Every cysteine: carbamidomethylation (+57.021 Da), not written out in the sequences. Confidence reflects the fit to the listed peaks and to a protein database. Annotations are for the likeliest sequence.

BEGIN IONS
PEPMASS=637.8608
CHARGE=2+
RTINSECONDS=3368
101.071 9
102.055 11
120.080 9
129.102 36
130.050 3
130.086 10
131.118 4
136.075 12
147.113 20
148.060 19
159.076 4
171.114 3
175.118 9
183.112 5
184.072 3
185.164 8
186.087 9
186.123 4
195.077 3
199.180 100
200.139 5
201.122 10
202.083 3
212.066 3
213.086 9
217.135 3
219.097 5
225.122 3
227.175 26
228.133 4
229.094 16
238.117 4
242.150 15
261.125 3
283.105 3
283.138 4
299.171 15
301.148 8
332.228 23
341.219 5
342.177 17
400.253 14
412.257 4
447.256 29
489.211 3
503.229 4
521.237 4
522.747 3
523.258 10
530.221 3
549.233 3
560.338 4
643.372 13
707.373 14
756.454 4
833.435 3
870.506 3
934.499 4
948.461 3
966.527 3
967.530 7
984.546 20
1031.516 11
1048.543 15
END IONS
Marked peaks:
y1-H2O: 129.10
y1-NH3: 130.09
y1: 147.11
internal GK: 186.12
a2: 199.18
internal IN-CO: 200.14
b2: 227.18
internal IN: 228.13
internal NN: 229.09
internal IM(ox): 261.13
internal DGK: 301.15
y3: 332.23
b3: 341.22
internal INN: 342.18
y4: 447.26
internal NNIM(ox): 489.21
y5: 560.34
y6-CH4SO: 643.37
y6: 707.37
y8-CH4SO: 870.51
y8: 934.50
y9-CH4SO: 984.55
y9-NH3: 1031.52
y9: 1048.54
ID: LINNIM(ox)LDGKK [90%]; LINNIM(ox)IDGKK [10%]
I/L variants: identical fragment masses.
Error: +0.5 ppm | Matched intensity: 61% | Bond coverage: 7 of 10 | Precursor neutral mass: 1273.707 Da | Order taken from the database: N4-I5, G9-K10

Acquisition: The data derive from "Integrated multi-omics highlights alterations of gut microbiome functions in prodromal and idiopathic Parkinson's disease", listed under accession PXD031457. The sample: organism: human gut metagenome; material: feces; clinical group: idiopathic REM sleep behaviour disorder. Protein cleavage by trypsin. Spectrometer: Q Exactive HF.